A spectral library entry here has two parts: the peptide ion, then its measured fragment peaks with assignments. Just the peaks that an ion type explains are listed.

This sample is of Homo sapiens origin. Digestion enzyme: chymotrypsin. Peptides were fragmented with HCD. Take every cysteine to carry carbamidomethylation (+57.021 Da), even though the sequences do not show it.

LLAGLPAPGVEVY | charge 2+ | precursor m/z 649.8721
136.0760 (I=0.361) = imm(Y)
155.0818 (I=0.071) = internal PG
182.0815 (I=1.000) = y1
199.1808 (I=0.335) = a2
201.1237 (I=0.139) = internal VE-CO
227.1759 (I=0.312) = b2
229.1187 (I=0.138) = internal VE
242.1504 (I=0.248) = internal LAG
254.1504 (I=0.166) = internal PGV
281.1502 (I=0.455) = y2
282.1819 (I=0.090) = internal LPA
298.2132 (I=0.060) = b3
323.1722 (I=0.085) = internal PAPG
327.2400 (I=0.239) = a4
355.2348 (I=0.607) = b4
383.1934 (I=0.781) = internal PGVE
422.2410 (I=0.227) = internal PAPGV
440.3243 (I=0.449) = a5
468.3194 (I=0.422) = b5
482.2623 (I=0.478) = internal PGVEV
551.2837 (I=0.727) = internal PAPGVE
565.3719 (I=0.087) = b6
608.4145 (I=0.201) = a7
636.4093 (I=0.487) = b7
663.3363 (I=0.805) = y6
734.3744 (I=0.050) = y7
790.4836 (I=0.315) = b9
831.4262 (I=0.293) = y8
889.5520 (I=0.246) = b10
990.5997 (I=0.103) = a11
1000.5818 (I=0.053) = b11-H2O
1018.5944 (I=0.737) = b11
1117.6631 (I=0.074) = b12
Posterior probability: 99%

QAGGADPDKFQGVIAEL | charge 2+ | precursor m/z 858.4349
172.1084 (I=0.279) = a2
173.0924 (I=0.236) = internal AE-CO
185.1288 (I=0.341) = internal IA
200.1033 (I=0.423) = b2
201.0874 (I=0.816) = internal AE
243.1345 (I=1.000) = y2-H2O
261.1451 (I=0.308) = y2
297.1201 (I=0.319) = b4-NH3
301.1151 (I=0.287) = internal GGAD
314.1719 (I=0.477) = y3-H2O
332.1826 (I=0.267) = y3
341.1830 (I=0.208) = internal PDK
368.1574 (I=0.346) = b5-NH3
385.1841 (I=0.219) = b5
445.2670 (I=0.201) = y4
482.2007 (I=0.874) = b6-H2O
483.1848 (I=0.340) = b6-NH3
500.2118 (I=0.562) = b6
578.2590 (I=0.534) = b12-NH3++
586.7720 (I=0.313) = b12++
616.3101 (I=0.190) = internal PDKFQ
627.3010 (I=0.260) = b13-H2O++
627.7964 (I=0.333) = b13-NH3++
636.3060 (I=0.615) = b13++
673.3318 (I=0.243) = internal PDKFQG
683.8434 (I=0.185) = b14-H2O++
692.8480 (I=0.171) = b14++
694.2840 (I=0.228) = b8-H2O
728.3668 (I=0.166) = b15++
792.8854 (I=0.251) = b16++
849.4304 (I=0.253) = parent-H2O++
1098.4888 (I=0.258) = b11-NH3
1115.5144 (I=0.206) = b11
1155.5098 (I=0.426) = b12-NH3
1172.5350 (I=0.172) = b12
1216.6589 (I=0.469) = y11
1254.5807 (I=0.519) = b13-NH3
1271.6034 (I=0.560) = b13
1367.6650 (I=0.184) = b14-NH3
1384.6876 (I=0.241) = b14
1516.7661 (I=0.168) = y15
Posterior probability: 99%

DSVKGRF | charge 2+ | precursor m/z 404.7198
88.0398 (I=0.044) = a1
120.0814 (I=0.057) = imm(F)
159.1135 (I=0.251) = internal SV-CO
166.0870 (I=0.021) = y1
175.0721 (I=0.327) = a2
185.0565 (I=0.041) = b2-H2O
187.1085 (I=0.046) = internal SV
203.0671 (I=0.250) = b2
214.1307 (I=0.024) = internal GR
228.1716 (I=0.032) = internal VK
245.6433 (I=0.134) = y4-NH3++
254.1566 (I=0.152) = y4++
274.1408 (I=0.014) = a3
284.1253 (I=0.081) = b3-H2O
303.6910 (I=0.172) = y5++
305.1622 (I=0.018) = y2-NH3
313.1757 (I=0.014) = b6-H2O++
313.6678 (I=0.018) = b6-NH3++
338.2018 (I=0.025) = y6-H2O++
342.2263 (I=0.085) = internal KGR
347.2072 (I=0.271) = y6++
379.2104 (I=0.662) = y3
395.7156 (I=0.104) = parent-H2O++
396.2086 (I=0.076) = parent-NH3++
441.2950 (I=0.015) = internal VKGR
490.2793 (I=0.094) = y4-NH3
507.3060 (I=1.000) = y4
589.3477 (I=0.027) = y5-NH3
606.3743 (I=0.261) = y5
693.4066 (I=0.031) = y6
Posterior probability: 99%

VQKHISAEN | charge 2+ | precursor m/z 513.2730
110.0715 (I=0.634) = imm(H)
133.0611 (I=1.000) = y1
211.1081 (I=0.172) = b2-NH3
228.1347 (I=0.391) = b2
244.0934 (I=0.450) = y2-H2O
262.1039 (I=0.187) = y2
288.1198 (I=0.133) = internal SAE
382.7256 (I=0.087) = b7++
420.1736 (I=0.132) = y4
447.2471 (I=0.352) = b8++
454.7342 (I=0.121) = y8-H2O++
455.2266 (I=0.165) = y8-NH3++
463.7398 (I=0.156) = y8++
475.2791 (I=0.277) = b4-H2O
504.7597 (I=0.387) = parent-NH3++
578.3786 (I=0.086) = a5
606.3739 (I=0.359) = b5
670.3177 (I=0.168) = y6
693.4067 (I=0.157) = b6
746.4333 (I=0.097) = b7-H2O
764.4434 (I=0.199) = b7
780.4014 (I=0.133) = y7-H2O
781.3873 (I=0.185) = y7-NH3
798.4124 (I=0.645) = y7
893.4858 (I=0.384) = b8
909.4449 (I=0.120) = y8-NH3
926.4710 (I=0.105) = y8
Posterior probability: 99%